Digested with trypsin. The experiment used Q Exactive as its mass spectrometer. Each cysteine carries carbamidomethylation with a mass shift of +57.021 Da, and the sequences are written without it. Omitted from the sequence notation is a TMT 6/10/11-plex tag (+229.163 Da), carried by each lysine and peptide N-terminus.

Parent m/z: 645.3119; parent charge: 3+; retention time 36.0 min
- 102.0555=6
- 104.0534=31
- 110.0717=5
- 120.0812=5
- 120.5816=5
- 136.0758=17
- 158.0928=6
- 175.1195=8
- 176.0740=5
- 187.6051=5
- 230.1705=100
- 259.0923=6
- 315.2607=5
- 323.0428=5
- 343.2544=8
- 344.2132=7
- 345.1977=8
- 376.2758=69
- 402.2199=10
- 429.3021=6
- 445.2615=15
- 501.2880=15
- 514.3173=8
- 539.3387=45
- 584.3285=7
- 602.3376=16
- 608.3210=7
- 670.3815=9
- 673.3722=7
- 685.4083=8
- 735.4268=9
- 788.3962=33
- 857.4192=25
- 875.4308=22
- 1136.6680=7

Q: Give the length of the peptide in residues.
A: Residues: 13.

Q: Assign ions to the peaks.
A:
230.1705  cleaved tag
376.2758  y1
539.3387  y2
788.3962  b6
104.0534  Imm-M
857.4192  b7-H2O
875.4308  b7
136.0758  Imm-Y
602.3376  b4
501.2880  b3
402.2199  b2
670.3815  y3
345.1977  b1
584.3285  b4-H2O
673.3722  b5
259.0923  int. EE
102.0555  Imm-E

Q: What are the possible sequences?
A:
#1 N[Deamidated]GVTADSMEEMYK [0.98]

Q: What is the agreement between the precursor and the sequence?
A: The m/z calculates to 645.3144, so the error is -3.9 ppm.

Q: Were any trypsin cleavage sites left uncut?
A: Missed sites: 0.

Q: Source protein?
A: Large ribosomal subunit protein uL18 (rpl5b, Q6IQB1), residues 229 to 241.